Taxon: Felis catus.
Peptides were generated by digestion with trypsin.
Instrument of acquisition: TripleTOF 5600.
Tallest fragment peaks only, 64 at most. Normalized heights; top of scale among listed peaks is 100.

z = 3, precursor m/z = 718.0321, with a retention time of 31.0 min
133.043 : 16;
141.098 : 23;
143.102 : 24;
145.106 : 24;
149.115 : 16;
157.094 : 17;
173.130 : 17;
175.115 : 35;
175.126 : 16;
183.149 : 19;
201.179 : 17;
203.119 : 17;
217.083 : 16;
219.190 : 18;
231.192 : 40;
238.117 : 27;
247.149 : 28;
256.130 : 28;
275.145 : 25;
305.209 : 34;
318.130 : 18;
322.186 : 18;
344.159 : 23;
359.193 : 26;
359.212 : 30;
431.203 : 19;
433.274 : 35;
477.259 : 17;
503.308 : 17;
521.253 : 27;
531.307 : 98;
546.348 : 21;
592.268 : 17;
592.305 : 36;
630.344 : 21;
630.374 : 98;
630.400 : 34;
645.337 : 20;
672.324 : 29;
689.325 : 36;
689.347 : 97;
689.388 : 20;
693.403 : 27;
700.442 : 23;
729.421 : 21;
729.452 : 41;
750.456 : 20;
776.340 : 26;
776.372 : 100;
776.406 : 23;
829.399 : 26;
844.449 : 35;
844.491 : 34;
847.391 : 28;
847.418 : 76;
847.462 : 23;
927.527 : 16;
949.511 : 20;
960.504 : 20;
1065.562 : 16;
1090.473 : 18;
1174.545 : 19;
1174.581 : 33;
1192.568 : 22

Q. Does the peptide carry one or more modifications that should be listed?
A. Yes, specifically an iTRAQ 8-plex tag on the N-terminus, carbamidomethylation on C7 and carbamidomethylation on C16.

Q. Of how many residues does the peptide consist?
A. 17 residues long.

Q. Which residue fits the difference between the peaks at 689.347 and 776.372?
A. Observed 87.025, residue mass 87.032, matched to serine (S).

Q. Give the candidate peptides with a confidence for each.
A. (itraq8)-PEVVDTC(cam)SLASPASVC(cam)R, almost certain, 99%

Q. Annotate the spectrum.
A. 133.043 = imm. C(cam) | 256.130 = int(ASP) | 359.193 = int(SLAS) | 503.308 = a2 | 521.253 = y4 | 531.307 = b2 | 630.374 = b3 | 672.324 = y6-NH3 | 689.347 = y6 | 729.452 = b4 | 776.372 = y7 | 829.399 = y8-H2O | 847.418 = y8 | 927.527 = b6-H2O | 960.504 = y9 | 1174.581 = b8-H2O | 1192.568 = b8

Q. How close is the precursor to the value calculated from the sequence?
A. m/z (calc) = 718.0275; error = +6.4 ppm.

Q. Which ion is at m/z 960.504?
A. Assignment for m/z 960.504: y9, i.e. the last 9 residues (LASPASVCR), charge 1+.

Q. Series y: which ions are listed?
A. y4, y6, y7, y8 and y9.